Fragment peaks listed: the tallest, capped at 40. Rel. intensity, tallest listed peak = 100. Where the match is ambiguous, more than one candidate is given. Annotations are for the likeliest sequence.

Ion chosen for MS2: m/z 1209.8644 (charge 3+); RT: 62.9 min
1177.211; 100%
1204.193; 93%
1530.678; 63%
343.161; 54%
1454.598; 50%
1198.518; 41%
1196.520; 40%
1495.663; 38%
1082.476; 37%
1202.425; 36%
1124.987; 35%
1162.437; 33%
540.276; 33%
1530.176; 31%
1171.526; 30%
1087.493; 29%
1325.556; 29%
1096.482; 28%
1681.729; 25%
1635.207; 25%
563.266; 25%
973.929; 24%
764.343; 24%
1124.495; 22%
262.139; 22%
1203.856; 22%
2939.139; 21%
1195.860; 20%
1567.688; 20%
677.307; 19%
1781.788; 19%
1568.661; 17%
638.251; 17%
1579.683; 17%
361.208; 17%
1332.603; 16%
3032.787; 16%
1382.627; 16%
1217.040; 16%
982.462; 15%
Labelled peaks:
  262.139 y2
  361.208 y3
  563.266 y5
  677.307 y6
  764.343 y7
  1082.476 y10
  1196.520 y11
  1325.556 y12
  1454.598 y13
  1567.688 y14
  1681.729 y15
  1124.495 y20(2+)
  1382.627 y25(2+)
  1495.663 y27(2+)
  1171.526 y31(3+)
  343.161 b3
  638.251 b5
  973.929 b17(2+)
  1087.493 b19(2+)
  1530.176 y28-H3PO4(2+)
  540.276 b5-H3PO4
  1177.211 prec-H3PO4(3+)
  1203.856 prec-H2O(3+)
  1204.193 prec-NH3(3+)
  1124.987 y20(2+) M+1
  1530.678 y28-H3PO4(2+) M+1
Shortlist: {"DQVKS(+79.97)PETSTQVHNSEVNIEENGNFSNSDVDK": "almost certain, 99%"}
Modified residues: phosphorylation on S5 | Calculated monoisotopic mass: 3626.5646 Da | Precursor mass error: +1.9 ppm | Bonds covered: 16 of 31 | Residues whose order the peaks leave open: Q2-V3, K4-S5, P6-E7, T8-V12, H13-V17, G23-F25, S28-D29, D31-K32

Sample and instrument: The sample was sourced from Arabidopsis thaliana. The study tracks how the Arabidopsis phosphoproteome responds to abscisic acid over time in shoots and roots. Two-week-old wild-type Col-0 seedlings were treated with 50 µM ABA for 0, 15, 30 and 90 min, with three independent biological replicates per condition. Recorded for this sample: strain: Col-0; genotype: wild type; material: root; treatment: abscisic acid (ABA); dose: 50 µM; time: 0 min; extract: phosphopeptide enrichment (HAMMOC). Proteins were digested with trypsin. The mass spectrometer used was Q Exactive, with HCD as the fragmentation method.